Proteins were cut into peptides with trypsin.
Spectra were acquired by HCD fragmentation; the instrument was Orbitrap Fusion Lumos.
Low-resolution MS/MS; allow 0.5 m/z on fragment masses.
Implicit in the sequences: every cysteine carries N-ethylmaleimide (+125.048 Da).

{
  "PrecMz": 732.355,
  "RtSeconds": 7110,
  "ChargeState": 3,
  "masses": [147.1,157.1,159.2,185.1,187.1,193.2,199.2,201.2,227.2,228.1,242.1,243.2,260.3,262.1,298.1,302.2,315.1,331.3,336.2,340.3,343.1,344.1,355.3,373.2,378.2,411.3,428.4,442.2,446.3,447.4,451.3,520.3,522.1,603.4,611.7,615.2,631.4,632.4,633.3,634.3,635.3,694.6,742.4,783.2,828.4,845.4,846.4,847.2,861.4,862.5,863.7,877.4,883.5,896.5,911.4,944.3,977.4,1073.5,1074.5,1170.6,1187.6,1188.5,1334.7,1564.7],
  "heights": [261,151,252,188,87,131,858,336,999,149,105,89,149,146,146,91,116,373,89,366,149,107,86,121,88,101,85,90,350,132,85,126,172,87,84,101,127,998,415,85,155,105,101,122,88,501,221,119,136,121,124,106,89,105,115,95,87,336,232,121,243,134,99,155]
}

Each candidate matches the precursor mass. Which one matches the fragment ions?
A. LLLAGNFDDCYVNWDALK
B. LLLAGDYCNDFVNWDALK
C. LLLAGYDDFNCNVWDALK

C fits best.

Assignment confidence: confident, 99%
Interpreted peaks:
m/z 227.2: b2
m/z 632.4: y5
m/z 199.2: a2
m/z 845.4: y7
m/z 633.3: y5 iso1
m/z 331.3: y3
m/z 340.3: b3
m/z 446.3: y4
m/z 1073.5: y8
m/z 147.1: y1
m/z 159.2: imm. W
m/z 1187.6: y9
m/z 1074.5: y8 iso1
m/z 846.4: y7 iso1
m/z 1564.7: y12
m/z 260.3: y2
m/z 861.4: b8
m/z 1188.5: y9 iso1
m/z 447.4: y4 iso1
m/z 631.4: b6
m/z 783.2: y12^2+
m/z 411.3: b4
m/z 1334.7: y10
m/z 603.4: a6